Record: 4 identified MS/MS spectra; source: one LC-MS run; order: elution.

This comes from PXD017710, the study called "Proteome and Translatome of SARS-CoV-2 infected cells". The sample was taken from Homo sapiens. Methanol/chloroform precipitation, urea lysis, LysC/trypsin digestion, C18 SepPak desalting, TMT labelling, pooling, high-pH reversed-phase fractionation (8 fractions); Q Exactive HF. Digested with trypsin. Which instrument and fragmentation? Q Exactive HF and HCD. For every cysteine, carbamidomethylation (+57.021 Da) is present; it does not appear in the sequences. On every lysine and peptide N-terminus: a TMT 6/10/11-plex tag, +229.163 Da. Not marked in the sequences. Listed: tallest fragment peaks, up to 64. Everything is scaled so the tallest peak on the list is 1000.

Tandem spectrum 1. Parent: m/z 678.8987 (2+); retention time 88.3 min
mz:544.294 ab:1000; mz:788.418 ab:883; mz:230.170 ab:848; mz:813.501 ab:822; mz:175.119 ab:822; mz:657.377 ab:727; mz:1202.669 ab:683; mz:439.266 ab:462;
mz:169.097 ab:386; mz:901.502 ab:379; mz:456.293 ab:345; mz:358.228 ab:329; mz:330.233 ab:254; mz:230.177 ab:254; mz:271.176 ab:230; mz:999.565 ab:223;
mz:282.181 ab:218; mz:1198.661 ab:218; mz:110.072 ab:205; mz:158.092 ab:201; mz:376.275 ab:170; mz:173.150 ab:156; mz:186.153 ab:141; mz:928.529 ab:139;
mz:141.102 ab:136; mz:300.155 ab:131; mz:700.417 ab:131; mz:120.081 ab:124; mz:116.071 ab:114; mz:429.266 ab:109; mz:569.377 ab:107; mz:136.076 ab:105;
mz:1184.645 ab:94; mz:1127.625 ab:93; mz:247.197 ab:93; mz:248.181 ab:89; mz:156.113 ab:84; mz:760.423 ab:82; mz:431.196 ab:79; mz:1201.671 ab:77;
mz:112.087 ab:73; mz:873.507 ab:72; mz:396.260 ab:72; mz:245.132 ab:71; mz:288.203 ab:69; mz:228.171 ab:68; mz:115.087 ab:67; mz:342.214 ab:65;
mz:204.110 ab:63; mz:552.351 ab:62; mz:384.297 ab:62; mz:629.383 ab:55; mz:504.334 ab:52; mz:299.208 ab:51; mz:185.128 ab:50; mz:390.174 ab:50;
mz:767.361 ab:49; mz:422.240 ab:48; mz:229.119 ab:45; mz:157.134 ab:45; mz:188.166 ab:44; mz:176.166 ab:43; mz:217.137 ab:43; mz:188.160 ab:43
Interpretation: QADIMLPALR [very strong, 99%]
Elemental formula: C57[13C]4H106N15[15N]O16S | Error: +2.2 ppm | Matched intensity: 74% | Bond coverage: 8 of 9 | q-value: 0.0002 | Measured neutral mass: 1355.783 Da
Ion assignments:
mz:544.294 ab:1000 = b3; mz:788.418 ab:883 = b5; mz:230.170 ab:848 = tag ion; mz:813.501 ab:822 = y7; mz:175.119 ab:822 = y1; mz:657.377 ab:727 = b4; mz:1202.669 ab:683 = none; mz:439.266 ab:462 = y4-NH3;
mz:169.097 ab:386 = int(PA); mz:901.502 ab:379 = b6; mz:456.293 ab:345 = y4; mz:358.228 ab:329 = b1; mz:330.233 ab:254 = a1; mz:230.177 ab:254 = none; mz:271.176 ab:230 = y2-NH3; mz:999.565 ab:223 = y9;
mz:282.181 ab:218 = int(LPA); mz:1198.661 ab:218 = none; mz:110.072 ab:205 = none; mz:158.092 ab:201 = y1-NH3; mz:376.275 ab:170 = none; mz:173.150 ab:156 = none; mz:186.153 ab:141 = none; mz:928.529 ab:139 = y8;
mz:141.102 ab:136 = int(PA-CO); mz:300.155 ab:131 = int(ADI); mz:700.417 ab:131 = y6; mz:120.081 ab:124 = none; mz:116.071 ab:114 = none; mz:429.266 ab:109 = b2; mz:569.377 ab:107 = y5; mz:136.076 ab:105 = none;
mz:1184.645 ab:94 = none; mz:1127.625 ab:93 = none; mz:247.197 ab:93 = none; mz:248.181 ab:89 = none; mz:156.113 ab:84 = none; mz:760.423 ab:82 = a5; mz:431.196 ab:79 = int(ADIM); mz:1201.671 ab:77 = none;
mz:112.087 ab:73 = imm. R-NH3; mz:873.507 ab:72 = a6; mz:396.260 ab:72 = none; mz:245.132 ab:71 = int(IM); mz:288.203 ab:69 = y2; mz:228.171 ab:68 = none; mz:115.087 ab:67 = none; mz:342.214 ab:65 = y3-NH3;
mz:204.110 ab:63 = none; mz:552.351 ab:62 = y5-NH3; mz:384.297 ab:62 = none; mz:629.383 ab:55 = a4; mz:504.334 ab:52 = none; mz:299.208 ab:51 = none; mz:185.128 ab:50 = int(AL); mz:390.174 ab:50 = none;
mz:767.361 ab:49 = none; mz:422.240 ab:48 = none; mz:229.119 ab:45 = int(DI); mz:157.134 ab:45 = int(AL-CO); mz:188.166 ab:44 = none; mz:176.166 ab:43 = none; mz:217.137 ab:43 = int(IM-CO); mz:188.160 ab:43 = none

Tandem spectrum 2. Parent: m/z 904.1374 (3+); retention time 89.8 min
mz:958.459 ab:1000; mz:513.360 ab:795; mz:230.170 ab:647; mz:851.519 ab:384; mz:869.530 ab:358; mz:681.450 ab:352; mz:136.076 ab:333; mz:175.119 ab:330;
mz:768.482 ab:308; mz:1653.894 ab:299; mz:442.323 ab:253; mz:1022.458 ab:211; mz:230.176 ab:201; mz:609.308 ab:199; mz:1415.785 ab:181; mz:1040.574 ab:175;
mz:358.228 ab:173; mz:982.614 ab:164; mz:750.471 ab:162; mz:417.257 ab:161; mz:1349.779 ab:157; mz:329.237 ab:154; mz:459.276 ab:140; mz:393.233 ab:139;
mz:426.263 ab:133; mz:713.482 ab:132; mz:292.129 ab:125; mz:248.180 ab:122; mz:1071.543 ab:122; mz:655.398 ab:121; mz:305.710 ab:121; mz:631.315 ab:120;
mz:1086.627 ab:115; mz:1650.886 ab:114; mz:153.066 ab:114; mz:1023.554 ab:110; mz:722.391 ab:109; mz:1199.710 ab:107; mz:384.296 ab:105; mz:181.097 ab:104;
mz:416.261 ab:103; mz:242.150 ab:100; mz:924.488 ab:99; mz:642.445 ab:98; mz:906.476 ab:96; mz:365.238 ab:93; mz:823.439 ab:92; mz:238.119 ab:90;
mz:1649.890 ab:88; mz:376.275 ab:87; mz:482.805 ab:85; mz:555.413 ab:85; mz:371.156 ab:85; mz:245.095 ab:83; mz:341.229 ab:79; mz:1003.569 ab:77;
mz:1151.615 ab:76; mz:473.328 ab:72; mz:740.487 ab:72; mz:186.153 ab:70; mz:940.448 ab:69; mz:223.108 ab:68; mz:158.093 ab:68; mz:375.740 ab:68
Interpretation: VLAPASTLQSSYQIPTENSM[+15.9949]TAR [strong, 90%]
Elemental formula: C113[13C]4H193N30[15N]O40S | Error: +2.1 ppm | Matched intensity: 52% | Bond coverage: 9 of 22 | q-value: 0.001 | Measured neutral mass: 2709.390 Da
Ion assignments:
mz:958.459 ab:1000 = y9-CH4SO; mz:513.360 ab:795 = b3; mz:230.170 ab:647 = tag ion; mz:851.519 ab:384 = b7-H2O; mz:869.530 ab:358 = b7; mz:681.450 ab:352 = b5; mz:136.076 ab:333 = imm. Y; mz:175.119 ab:330 = y1;
mz:768.482 ab:308 = b6; mz:1653.894 ab:299 = none; mz:442.323 ab:253 = b2; mz:1022.458 ab:211 = y9; mz:230.176 ab:201 = none; mz:609.308 ab:199 = none; mz:1415.785 ab:181 = none; mz:1040.574 ab:175 = none;
mz:358.228 ab:173 = none; mz:982.614 ab:164 = b8; mz:750.471 ab:162 = b6-H2O; mz:417.257 ab:161 = none; mz:1349.779 ab:157 = none; mz:329.237 ab:154 = b1; mz:459.276 ab:140 = none; mz:393.233 ab:139 = none;
mz:426.263 ab:133 = none; mz:713.482 ab:132 = none; mz:292.129 ab:125 = none; mz:248.180 ab:122 = none; mz:1071.543 ab:122 = y10-CH4SO; mz:655.398 ab:121 = none; mz:305.710 ab:121 = none; mz:631.315 ab:120 = y6-CH4SO;
mz:1086.627 ab:115 = none; mz:1650.886 ab:114 = none; mz:153.066 ab:114 = none; mz:1023.554 ab:110 = none; mz:722.391 ab:109 = none; mz:1199.710 ab:107 = none; mz:384.296 ab:105 = none; mz:181.097 ab:104 = none;
mz:416.261 ab:103 = none; mz:242.150 ab:100 = none; mz:924.488 ab:99 = none; mz:642.445 ab:98 = none; mz:906.476 ab:96 = none; mz:365.238 ab:93 = none; mz:823.439 ab:92 = none; mz:238.119 ab:90 = none;
mz:1649.890 ab:88 = none; mz:376.275 ab:87 = none; mz:482.805 ab:85 = none; mz:555.413 ab:85 = none; mz:371.156 ab:85 = none; mz:245.095 ab:83 = none; mz:341.229 ab:79 = none; mz:1003.569 ab:77 = none;
mz:1151.615 ab:76 = none; mz:473.328 ab:72 = none; mz:740.487 ab:72 = a6; mz:186.153 ab:70 = none; mz:940.448 ab:69 = none; mz:223.108 ab:68 = none; mz:158.093 ab:68 = y1-NH3; mz:375.740 ab:68 = none

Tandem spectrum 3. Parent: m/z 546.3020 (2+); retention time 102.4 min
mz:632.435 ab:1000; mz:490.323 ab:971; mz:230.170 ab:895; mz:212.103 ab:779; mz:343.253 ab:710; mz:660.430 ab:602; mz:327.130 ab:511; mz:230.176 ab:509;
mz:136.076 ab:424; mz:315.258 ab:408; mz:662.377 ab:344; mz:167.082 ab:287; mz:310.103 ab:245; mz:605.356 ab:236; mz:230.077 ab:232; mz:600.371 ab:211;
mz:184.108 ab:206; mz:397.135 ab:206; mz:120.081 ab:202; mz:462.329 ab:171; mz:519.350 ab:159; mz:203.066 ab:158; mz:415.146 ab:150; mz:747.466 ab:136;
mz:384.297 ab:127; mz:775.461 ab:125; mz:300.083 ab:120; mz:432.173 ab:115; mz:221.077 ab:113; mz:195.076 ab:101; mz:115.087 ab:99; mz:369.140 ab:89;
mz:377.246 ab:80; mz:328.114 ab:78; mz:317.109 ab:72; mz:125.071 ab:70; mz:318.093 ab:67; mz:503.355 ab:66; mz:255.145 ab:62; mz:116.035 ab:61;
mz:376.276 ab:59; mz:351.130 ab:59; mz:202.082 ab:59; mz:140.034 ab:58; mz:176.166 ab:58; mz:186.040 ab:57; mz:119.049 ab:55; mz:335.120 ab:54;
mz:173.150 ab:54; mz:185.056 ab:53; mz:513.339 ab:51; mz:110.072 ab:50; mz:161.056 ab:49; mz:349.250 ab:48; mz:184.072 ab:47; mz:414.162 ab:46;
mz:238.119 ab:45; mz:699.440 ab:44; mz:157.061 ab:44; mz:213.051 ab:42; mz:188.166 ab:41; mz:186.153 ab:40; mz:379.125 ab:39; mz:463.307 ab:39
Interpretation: LFGLPNDS [very strong, 98%]
Elemental formula: C47[13C]4H79N10[15N]O15 | Error: +3.0 ppm | Matched intensity: 52% | Bond coverage: 5 of 7 | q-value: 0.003 | Measured neutral mass: 1090.589 Da
Ion assignments:
mz:632.435 ab:1000 = a4; mz:490.323 ab:971 = b2; mz:230.170 ab:895 = tag ion; mz:212.103 ab:779 = none; mz:343.253 ab:710 = b1; mz:660.430 ab:602 = b4; mz:327.130 ab:511 = int(PND); mz:230.176 ab:509 = none;
mz:136.076 ab:424 = none; mz:315.258 ab:408 = a1; mz:662.377 ab:344 = none; mz:167.082 ab:287 = none; mz:310.103 ab:245 = none; mz:605.356 ab:236 = none; mz:230.077 ab:232 = none; mz:600.371 ab:211 = none;
mz:184.108 ab:206 = none; mz:397.135 ab:206 = none; mz:120.081 ab:202 = imm. F; mz:462.329 ab:171 = a2; mz:519.350 ab:159 = a3; mz:203.066 ab:158 = y2-H2O; mz:415.146 ab:150 = y4-NH3; mz:747.466 ab:136 = none;
mz:384.297 ab:127 = none; mz:775.461 ab:125 = none; mz:300.083 ab:120 = none; mz:432.173 ab:115 = y4; mz:221.077 ab:113 = y2; mz:195.076 ab:101 = none; mz:115.087 ab:99 = none; mz:369.140 ab:89 = none;
mz:377.246 ab:80 = none; mz:328.114 ab:78 = none; mz:317.109 ab:72 = y3-H2O; mz:125.071 ab:70 = none; mz:318.093 ab:67 = y3-NH3; mz:503.355 ab:66 = none; mz:255.145 ab:62 = none; mz:116.035 ab:61 = none;
mz:376.276 ab:59 = none; mz:351.130 ab:59 = none; mz:202.082 ab:59 = none; mz:140.034 ab:58 = none; mz:176.166 ab:58 = none; mz:186.040 ab:57 = none; mz:119.049 ab:55 = none; mz:335.120 ab:54 = y3;
mz:173.150 ab:54 = none; mz:185.056 ab:53 = none; mz:513.339 ab:51 = none; mz:110.072 ab:50 = none; mz:161.056 ab:49 = none; mz:349.250 ab:48 = none; mz:184.072 ab:47 = none; mz:414.162 ab:46 = y4-H2O;
mz:238.119 ab:45 = none; mz:699.440 ab:44 = none; mz:157.061 ab:44 = none; mz:213.051 ab:42 = none; mz:188.166 ab:41 = none; mz:186.153 ab:40 = none; mz:379.125 ab:39 = none; mz:463.307 ab:39 = none

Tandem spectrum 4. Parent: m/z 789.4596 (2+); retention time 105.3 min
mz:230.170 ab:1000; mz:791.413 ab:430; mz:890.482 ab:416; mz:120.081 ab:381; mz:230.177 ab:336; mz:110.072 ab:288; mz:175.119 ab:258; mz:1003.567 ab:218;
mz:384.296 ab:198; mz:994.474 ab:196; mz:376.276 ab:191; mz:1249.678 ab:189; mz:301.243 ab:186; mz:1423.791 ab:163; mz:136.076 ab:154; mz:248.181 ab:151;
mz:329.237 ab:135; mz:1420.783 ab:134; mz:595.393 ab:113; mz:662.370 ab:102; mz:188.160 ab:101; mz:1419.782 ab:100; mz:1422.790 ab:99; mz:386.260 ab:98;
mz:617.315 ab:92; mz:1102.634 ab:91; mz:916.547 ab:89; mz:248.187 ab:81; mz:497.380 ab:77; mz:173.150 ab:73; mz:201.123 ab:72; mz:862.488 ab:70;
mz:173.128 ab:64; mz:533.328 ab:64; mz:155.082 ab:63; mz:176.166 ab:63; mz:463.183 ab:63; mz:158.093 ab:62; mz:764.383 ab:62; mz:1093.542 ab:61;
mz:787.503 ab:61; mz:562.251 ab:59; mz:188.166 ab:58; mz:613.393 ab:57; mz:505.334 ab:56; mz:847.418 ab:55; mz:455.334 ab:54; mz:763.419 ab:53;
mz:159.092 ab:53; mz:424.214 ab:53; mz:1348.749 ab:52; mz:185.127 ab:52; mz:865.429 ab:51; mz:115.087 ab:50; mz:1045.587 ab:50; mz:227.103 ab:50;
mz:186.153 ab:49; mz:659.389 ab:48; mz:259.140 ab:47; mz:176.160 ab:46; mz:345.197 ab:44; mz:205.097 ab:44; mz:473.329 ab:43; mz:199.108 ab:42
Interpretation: VGFEEVIVVTTR [very strong, 99%]
Elemental formula: C69[13C]4H121N16[15N]O21 | Error: +1.2 ppm | Matched intensity: 51% | Bond coverage: 9 of 11 | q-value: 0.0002 | Measured neutral mass: 1576.905 Da
Ion assignments:
mz:230.170 ab:1000 = tag ion; mz:791.413 ab:430 = b5; mz:890.482 ab:416 = b6; mz:120.081 ab:381 = imm. F; mz:230.177 ab:336 = none; mz:110.072 ab:288 = none; mz:175.119 ab:258 = y1; mz:1003.567 ab:218 = b7;
mz:384.296 ab:198 = none; mz:994.474 ab:196 = none; mz:376.276 ab:191 = none; mz:1249.678 ab:189 = y11; mz:301.243 ab:186 = a1; mz:1423.791 ab:163 = none; mz:136.076 ab:154 = none; mz:248.181 ab:151 = none;
mz:329.237 ab:135 = b1; mz:1420.783 ab:134 = none; mz:595.393 ab:113 = none; mz:662.370 ab:102 = b4; mz:188.160 ab:101 = none; mz:1419.782 ab:100 = none; mz:1422.790 ab:99 = none; mz:386.260 ab:98 = b2;
mz:617.315 ab:92 = none; mz:1102.634 ab:91 = b8; mz:916.547 ab:89 = y8; mz:248.187 ab:81 = none; mz:497.380 ab:77 = none; mz:173.150 ab:73 = none; mz:201.123 ab:72 = none; mz:862.488 ab:70 = a6;
mz:173.128 ab:64 = none; mz:533.328 ab:64 = b3; mz:155.082 ab:63 = none; mz:176.166 ab:63 = none; mz:463.183 ab:63 = int(GFEE); mz:158.093 ab:62 = y1-NH3; mz:764.383 ab:62 = none; mz:1093.542 ab:61 = none;
mz:787.503 ab:61 = y7; mz:562.251 ab:59 = none; mz:188.166 ab:58 = none; mz:613.393 ab:57 = none; mz:505.334 ab:56 = a3; mz:847.418 ab:55 = none; mz:455.334 ab:54 = none; mz:763.419 ab:53 = a5;
mz:159.092 ab:53 = none; mz:424.214 ab:53 = none; mz:1348.749 ab:52 = none; mz:185.127 ab:52 = none; mz:865.429 ab:51 = none; mz:115.087 ab:50 = none; mz:1045.587 ab:50 = y9; mz:227.103 ab:50 = none;
mz:186.153 ab:49 = none; mz:659.389 ab:48 = none; mz:259.140 ab:47 = y2-NH3; mz:176.160 ab:46 = none; mz:345.197 ab:44 = none; mz:205.097 ab:44 = none; mz:473.329 ab:43 = none; mz:199.108 ab:42 = none